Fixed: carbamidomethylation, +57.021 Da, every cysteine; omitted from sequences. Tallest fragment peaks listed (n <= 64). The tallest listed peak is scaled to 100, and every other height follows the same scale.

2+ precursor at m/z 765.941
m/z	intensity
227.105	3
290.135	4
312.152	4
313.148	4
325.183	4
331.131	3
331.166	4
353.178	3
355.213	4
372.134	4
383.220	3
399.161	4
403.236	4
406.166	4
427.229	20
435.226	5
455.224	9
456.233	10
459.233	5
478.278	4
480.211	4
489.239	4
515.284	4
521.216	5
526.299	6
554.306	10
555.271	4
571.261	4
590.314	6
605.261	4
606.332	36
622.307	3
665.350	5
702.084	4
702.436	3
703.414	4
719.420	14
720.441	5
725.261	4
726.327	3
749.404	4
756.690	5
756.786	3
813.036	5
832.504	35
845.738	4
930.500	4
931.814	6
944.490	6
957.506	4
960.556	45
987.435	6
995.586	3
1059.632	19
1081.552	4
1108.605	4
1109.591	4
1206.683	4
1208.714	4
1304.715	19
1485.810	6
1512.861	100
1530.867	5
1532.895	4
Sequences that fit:
* QPVFVQLLQGVFR (high, 99%)
Chemical formula: C73H115N19O17; Calculated mass: 1529.8718 Da; Matched intensity: 34%; Bonds covered: 7 of 12; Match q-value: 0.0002; Protein match: Inositol 1,4,5-trisphosphate-gated calcium channel ITPR1 (Itpr1, P11881); Species: Mus musculus
Ion assignments: b3 325.18, b4-NH3 455.22, y4 478.28, b5-NH3 554.31, y5 606.33, y6 719.42, y7 832.50, y8 960.56, y9 1059.63, y10 1206.68, precursor 1530.87

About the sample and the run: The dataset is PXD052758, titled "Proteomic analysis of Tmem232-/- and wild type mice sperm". The origin of the sample is Mus musculus. Sample details: material: sperm from caudal epididymis; time: 8 weeks old; multiplexed genotypes: Tmem232 knockout and wild type. Proteolysis: trypsin. Instrument = timsTOF Pro. Multiply charged fragments may be listed at their singly charged m/z, since the data were charge-deconvoluted.